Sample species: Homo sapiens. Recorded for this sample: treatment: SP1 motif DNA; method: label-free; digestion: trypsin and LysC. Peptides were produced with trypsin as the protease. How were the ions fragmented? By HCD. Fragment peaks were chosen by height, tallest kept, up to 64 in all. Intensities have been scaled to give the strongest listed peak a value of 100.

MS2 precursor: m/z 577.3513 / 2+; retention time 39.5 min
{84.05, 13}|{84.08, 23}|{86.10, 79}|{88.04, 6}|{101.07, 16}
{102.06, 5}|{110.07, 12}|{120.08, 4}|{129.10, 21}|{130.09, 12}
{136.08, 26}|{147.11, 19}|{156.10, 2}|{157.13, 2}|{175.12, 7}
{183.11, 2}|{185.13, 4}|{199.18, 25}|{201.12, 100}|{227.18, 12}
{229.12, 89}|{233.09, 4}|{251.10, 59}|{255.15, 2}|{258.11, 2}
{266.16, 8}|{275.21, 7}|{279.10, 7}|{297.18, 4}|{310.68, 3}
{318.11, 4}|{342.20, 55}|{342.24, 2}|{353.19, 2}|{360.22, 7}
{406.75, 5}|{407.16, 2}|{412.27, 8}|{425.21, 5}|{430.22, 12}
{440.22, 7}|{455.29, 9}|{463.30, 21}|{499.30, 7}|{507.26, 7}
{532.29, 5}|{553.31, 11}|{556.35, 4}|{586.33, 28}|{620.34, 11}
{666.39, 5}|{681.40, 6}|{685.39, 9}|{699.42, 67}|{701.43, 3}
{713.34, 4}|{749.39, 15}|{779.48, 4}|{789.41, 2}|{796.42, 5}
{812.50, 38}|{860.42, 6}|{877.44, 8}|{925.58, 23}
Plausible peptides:
* DILILSSHKK (prob. 0.99)
Mods: none
Elemental formula: C52H92N14O15
Theoretical neutral mass: 1152.6867 Da
Mass error: +1.2 ppm
Bond coverage: 8 of 9
Taxon: Homo sapiens
Measured neutral mass: 1152.688 Da
Fragment ions:
84.08 → immonium K-NH3
86.10 → immonium L/I
88.04 → a(1)
110.07 → immonium H
129.10 → y(1)-H2O
130.09 → y(1)-NH3
147.11 → y(1)
199.18 → internal IL-CO
201.12 → a(2)
227.18 → internal IL
229.12 → b(2)
266.16 → internal HK
275.21 → y(2)
342.20 → b(3)
353.19 → internal SHK
406.75 → y(7)++
412.27 → y(3)
425.21 → internal LSSH
440.22 → internal SSHK
455.29 → b(4)
463.30 → y(8)++
499.30 → y(4)
586.33 → y(5)
681.40 → y(6)-H2O
699.42 → y(6)
812.50 → y(7)
925.58 → y(8)